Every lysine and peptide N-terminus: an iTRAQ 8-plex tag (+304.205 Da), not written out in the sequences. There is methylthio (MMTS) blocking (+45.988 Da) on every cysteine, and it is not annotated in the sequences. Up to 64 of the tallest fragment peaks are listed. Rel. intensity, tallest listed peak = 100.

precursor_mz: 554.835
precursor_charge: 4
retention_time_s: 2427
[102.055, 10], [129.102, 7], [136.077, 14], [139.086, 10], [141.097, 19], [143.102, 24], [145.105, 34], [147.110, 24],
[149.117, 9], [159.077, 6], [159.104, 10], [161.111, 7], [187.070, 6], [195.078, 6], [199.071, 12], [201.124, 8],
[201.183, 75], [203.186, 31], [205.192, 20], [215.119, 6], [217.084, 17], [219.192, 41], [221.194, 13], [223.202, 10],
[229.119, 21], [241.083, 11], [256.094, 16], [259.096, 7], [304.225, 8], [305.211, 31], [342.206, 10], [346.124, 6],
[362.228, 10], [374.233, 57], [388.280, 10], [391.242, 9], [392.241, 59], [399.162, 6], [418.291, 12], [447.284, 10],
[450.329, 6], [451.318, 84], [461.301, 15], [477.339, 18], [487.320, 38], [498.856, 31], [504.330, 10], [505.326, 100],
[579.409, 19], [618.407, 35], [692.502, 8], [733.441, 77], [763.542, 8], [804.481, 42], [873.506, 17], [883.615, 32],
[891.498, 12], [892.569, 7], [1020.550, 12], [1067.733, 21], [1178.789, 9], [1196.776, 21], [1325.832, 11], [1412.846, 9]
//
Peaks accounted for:
| m/z | ion |
|---|---|
| 451.32 | y1 +K |
| 883.62 | y2 +K |
| 498.86 | y3++ +I |
| 1067.73 | y4 +A |
| 1196.78 | y5 +E |
| 1325.83 | y6 +E |
| 1412.85 | y7 +S |
| 392.24 | b1 +S |
| 505.33 | b2 +L |
| 618.41 | b3 +L |
| 733.44 | b4 +D |
| 804.48 | b5 +A |
| 891.50 | b6 +S |
| 1020.55 | b7 +E |
| 1178.79 | y5-H2O |
| 487.32 | b2-H2O |
| 873.51 | b6-H2O |
| 477.34 | a2 |
| 159.08 | int AS |
| 187.07 | int DA |
| 201.12 | int LD-CO |
| 229.12 | int LD |
| 346.12 | int SEE |
| 102.06 | imm(E) |
| 305.21 | cleaved tag |
Call: SLLDASEEAIKK (99%)
Elemental formula: C77[13C]21H170N23[15N]3O30
Matched intensity: 53%
Backbone bonds with an ion: 11 of 11
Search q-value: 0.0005
Protein match: Vinculin (VCL, P18206)
Taxon: Homo sapiens
Order taken from the database: none

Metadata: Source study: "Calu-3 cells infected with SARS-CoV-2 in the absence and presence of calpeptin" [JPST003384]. Taxon: Homo sapiens. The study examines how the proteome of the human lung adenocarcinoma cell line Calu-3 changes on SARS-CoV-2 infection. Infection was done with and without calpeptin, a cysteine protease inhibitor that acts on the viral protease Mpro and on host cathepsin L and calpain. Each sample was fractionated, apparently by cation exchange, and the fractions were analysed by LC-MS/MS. Sample details: strain: Calu-3; material: cells. The protease used was trypsin. The peptides were measured on TripleTOF 5600.